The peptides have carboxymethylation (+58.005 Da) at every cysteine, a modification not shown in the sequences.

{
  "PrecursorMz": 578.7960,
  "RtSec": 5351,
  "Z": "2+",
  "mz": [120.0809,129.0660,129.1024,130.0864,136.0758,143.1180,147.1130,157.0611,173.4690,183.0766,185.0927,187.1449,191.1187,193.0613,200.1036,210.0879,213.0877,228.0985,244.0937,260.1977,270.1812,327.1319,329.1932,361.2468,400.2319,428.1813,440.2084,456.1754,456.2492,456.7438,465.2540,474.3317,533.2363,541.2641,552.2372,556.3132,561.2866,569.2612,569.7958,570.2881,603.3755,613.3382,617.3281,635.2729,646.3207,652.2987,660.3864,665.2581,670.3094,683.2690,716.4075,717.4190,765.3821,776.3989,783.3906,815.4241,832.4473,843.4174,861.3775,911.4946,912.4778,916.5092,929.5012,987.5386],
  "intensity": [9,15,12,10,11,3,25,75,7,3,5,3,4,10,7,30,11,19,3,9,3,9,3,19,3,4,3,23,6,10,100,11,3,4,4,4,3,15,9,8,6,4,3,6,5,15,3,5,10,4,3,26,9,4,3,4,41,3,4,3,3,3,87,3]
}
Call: [Formyl]-QAPDNEITIK
Confidence: 85%
Mods: formylation on the N-terminus | Chemical formula: C49H81N13O19 | Monoisotopic mass: 1155.5772 Da | Intensity explained: 80% | Organism: Homo sapiens | Precursor neutral mass: 1155.577 Da | Residues whose order the peaks leave open: none
Peak assignments:
ion	m/z
y8²⁺	465.2540
y8	929.5012
b1	157.0611
y7	832.4473
b2-H2O	210.0879
y6	717.4190
y1	147.1130
internal PDNE	456.1754
y3	361.2468
b2	228.0985
internal PDNEI	569.2612
a1	129.0660
y1-H2O	129.1024
internal PD	213.0877
y4	474.3317
y8-NH3²⁺	456.7438
internal PDNEIT	670.3094
y1-NH3	130.0864
precursor-H2O²⁺	569.7958
y2	260.1977
internal PDN	327.1319
precursor-NH3²⁺	570.2881
a2	200.1036
y8-H2O²⁺	456.2492
y5	603.3755
internal PD-CO	185.0927
b6-H2O	665.2581
b6	683.2690
y7-NH3	815.4241
y8-NH3	912.4778
internal NE	244.0937
y8-H2O	911.4946

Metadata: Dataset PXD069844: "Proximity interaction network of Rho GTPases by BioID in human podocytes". This one is from Homo sapiens. Recorded for this sample: material: immortalized podocytes, streptavidin pulldown; treatment: BioID bait Rac1; genotype: wild type. The protease here was trypsin. Spectrometer: Orbitrap Fusion.